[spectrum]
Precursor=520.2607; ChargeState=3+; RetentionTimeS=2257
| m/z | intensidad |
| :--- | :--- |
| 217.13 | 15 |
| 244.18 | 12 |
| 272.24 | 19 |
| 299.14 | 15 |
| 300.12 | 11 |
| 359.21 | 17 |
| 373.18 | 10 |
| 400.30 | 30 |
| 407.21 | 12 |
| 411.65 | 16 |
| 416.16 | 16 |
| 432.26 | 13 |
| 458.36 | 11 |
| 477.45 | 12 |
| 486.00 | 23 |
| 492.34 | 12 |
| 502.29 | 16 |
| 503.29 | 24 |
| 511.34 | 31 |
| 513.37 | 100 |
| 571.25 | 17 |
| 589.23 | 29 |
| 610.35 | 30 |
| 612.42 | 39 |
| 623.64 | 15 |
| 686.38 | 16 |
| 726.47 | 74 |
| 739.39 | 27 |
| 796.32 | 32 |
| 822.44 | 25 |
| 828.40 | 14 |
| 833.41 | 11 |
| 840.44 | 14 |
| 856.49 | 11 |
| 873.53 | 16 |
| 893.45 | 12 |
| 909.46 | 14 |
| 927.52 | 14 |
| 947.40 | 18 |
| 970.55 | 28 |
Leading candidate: SEGWEPFNVLQPR, secure
Modified residues: none | Formula: C71H103N19O21 | Calculated mass: 1557.7576 Da | Precursor error: +1.7 ppm | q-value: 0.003
Labelled peaks:
m/z 217.13: b_2
m/z 272.24: y_2
m/z 400.30: y_3
m/z 432.26: a_4
m/z 486.00: y_8(2+)
m/z 513.37: y_4
m/z 571.25: b_5-H2O
m/z 589.23: b_5
m/z 612.42: y_5
m/z 686.38: b_6
m/z 726.47: y_6
m/z 833.41: b_7
m/z 856.49: y_7-NH3
m/z 873.53: y_7
m/z 947.40: b_8
m/z 970.55: y_8

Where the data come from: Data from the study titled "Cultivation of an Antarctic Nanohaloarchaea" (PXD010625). Recorded for this sample: run type: fraction series; organism: Candidatus Nanohaloarchaeum antarcticus with Halorubrum lacusprofundi (enrichment co-culture); material: cells (whole cell protein extract); extract: SDS-PAGE gel slice, in-gel trypsin digest; fraction: gel slice below 52 kDa. Digestion: trypsin. Instrument | Orbitrap Fusion Lumos. Fragments were measured at unit resolution, so match them within 0.5 m/z.